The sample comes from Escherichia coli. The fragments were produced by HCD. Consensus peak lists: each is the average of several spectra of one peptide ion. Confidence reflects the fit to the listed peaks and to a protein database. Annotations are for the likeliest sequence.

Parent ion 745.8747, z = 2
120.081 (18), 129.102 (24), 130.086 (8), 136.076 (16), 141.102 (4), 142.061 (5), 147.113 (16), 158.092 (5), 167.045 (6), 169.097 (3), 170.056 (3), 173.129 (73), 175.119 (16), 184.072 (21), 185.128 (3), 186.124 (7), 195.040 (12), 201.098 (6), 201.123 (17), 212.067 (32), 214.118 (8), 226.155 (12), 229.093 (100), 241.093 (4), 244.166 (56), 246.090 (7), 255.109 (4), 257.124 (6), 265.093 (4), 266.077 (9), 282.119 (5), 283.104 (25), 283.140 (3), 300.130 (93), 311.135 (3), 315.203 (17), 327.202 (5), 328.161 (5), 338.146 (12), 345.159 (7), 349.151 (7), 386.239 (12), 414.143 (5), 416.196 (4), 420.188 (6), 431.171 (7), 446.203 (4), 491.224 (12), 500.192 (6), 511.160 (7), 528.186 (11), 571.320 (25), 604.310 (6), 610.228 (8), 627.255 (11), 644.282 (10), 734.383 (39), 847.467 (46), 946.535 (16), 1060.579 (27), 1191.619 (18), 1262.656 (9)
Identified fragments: 147.113 y1 +K, 244.166 y2 +P, 315.203 y3 +A, 386.239 y4 +A, 571.320 y6 +GQ, 734.383 y7 +Y, 847.467 y8 +I, 946.535 y9 +V, 1060.579 y10 +N, 1191.619 y11 +M, 1262.656 y12 +A, 229.093 b2 +NN, 300.130 b3 +A, 431.171 b4 +M, 644.282 b6 +NV, 129.102 y1-H2O, 130.086 y1-NH3, 226.155 y2-H2O, 212.067 b2-NH3, 282.119 b3-H2O, 283.104 b3-NH3, 414.143 b4-NH3, 528.186 b5-NH3, 627.255 b6-NH3, 201.098 a2, 141.102 int. AP-CO, 169.097 int. AP, 186.124 int. NV-CO, 214.118 int. NV, 246.090 int. MN, 257.124 int. GQA, 327.202 int. NVI, 328.161 int. GQAA, 345.159 int. MNV, 349.151 int. YGQ, 416.196 int. AMNV, 420.188 int. YGQA, 136.076 immonium Y
Top hit: NNAMNVIYGQAAPK
Match probability: 99%
Next best: n/a
Monoisotopic mass: 1489.7347 Da
Matched intensity: 73%
Bond coverage: 11 of 13
Protein: Chain length determinant protein (wzzB, P76372)
Residues: 74-87